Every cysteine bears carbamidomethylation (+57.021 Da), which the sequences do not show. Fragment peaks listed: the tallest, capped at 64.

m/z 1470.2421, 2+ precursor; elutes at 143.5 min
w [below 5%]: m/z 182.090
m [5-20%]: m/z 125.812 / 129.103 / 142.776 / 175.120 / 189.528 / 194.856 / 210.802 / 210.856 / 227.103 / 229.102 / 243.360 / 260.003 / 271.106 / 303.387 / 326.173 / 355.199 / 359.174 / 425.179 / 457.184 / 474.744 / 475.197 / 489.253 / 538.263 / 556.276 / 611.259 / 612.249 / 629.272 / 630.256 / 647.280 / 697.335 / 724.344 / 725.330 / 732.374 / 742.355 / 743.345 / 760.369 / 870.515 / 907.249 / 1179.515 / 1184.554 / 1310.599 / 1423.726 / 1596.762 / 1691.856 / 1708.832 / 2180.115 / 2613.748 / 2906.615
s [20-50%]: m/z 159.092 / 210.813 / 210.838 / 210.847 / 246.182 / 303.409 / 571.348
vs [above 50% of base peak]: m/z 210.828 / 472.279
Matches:
- TAWSNSIPMFIGNTSYEGLLWVPEVK [90%]
Mods: none
Calculated mass: 2938.4575 Da
Precursor error: +4.1 ppm
Share of listed intensity explained: 43%
Backbone bonds with an ion: 8 of 25
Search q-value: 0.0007
Species: Drosophila melanogaster
Precursor neutral mass: 2938.470 Da
Fragment annotation: 246.182 (y2) | 472.279 (y4) | 571.348 (y5) | 870.515 (y7) | 1691.856 (y15) | 2180.115 (y19) | 359.174 (b3) | 647.280 (b6) | 760.369 (b7) | 129.103 (y1-H2O) | 629.272 (b6-H2O) | 630.256 (b6-NH3) | 742.355 (b7-H2O) | 743.345 (b7-NH3) | 732.374 (a7) | 326.173 (VPE internal) | 475.197 (WSNS internal) | 489.253 (IPMF internal) | 159.092 (immonium W)

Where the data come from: The sample material stems from Drosophila melanogaster. The digestion used trypsin. Fragmentation | HCD.